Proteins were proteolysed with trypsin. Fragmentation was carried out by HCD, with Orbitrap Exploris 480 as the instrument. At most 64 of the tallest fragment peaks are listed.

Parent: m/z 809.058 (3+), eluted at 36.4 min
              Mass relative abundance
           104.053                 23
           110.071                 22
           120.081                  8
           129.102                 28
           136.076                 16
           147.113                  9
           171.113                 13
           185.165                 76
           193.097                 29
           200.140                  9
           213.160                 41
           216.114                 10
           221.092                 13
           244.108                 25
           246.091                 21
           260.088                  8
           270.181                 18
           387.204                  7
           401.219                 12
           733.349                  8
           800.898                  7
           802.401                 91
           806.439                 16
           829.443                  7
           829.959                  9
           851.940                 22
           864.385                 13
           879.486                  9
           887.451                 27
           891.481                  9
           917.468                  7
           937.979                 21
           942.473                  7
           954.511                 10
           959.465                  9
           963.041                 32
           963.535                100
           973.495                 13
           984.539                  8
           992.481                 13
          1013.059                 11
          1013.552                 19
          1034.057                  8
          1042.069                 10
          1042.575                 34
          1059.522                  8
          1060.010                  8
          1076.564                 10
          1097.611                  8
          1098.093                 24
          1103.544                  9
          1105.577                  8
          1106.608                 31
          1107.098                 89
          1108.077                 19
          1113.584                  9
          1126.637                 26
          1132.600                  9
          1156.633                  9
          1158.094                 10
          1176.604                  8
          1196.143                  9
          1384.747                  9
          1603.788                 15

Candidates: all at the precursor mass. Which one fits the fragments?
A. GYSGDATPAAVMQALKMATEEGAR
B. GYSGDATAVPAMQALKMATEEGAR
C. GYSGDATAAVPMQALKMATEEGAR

The answer is GYSGDATAVPAMQALKMATEEGAR, option B.

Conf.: 0.99
Assigned peaks:
104.053 immonium M
136.076 immonium Y
193.097 a2
221.092 b2
260.088 internal SGD
733.349 y7
802.401 y15(2+)
851.940 y16(2+)
864.385 y8
887.451 y17(2+)
937.979 y18(2+)
973.495 y19(2+)
992.481 y9
1059.522 y21(2+)
1105.577 y10
1176.604 y11
1603.788 y15
Likely also present: IGVMVGSGIGGLGTLESQHATLLSK, 3+, precursor 809.11. Ions: y1 147.113, b2 171.113, b3 270.181, b4 401.219, y10 1113.584, y13 1384.747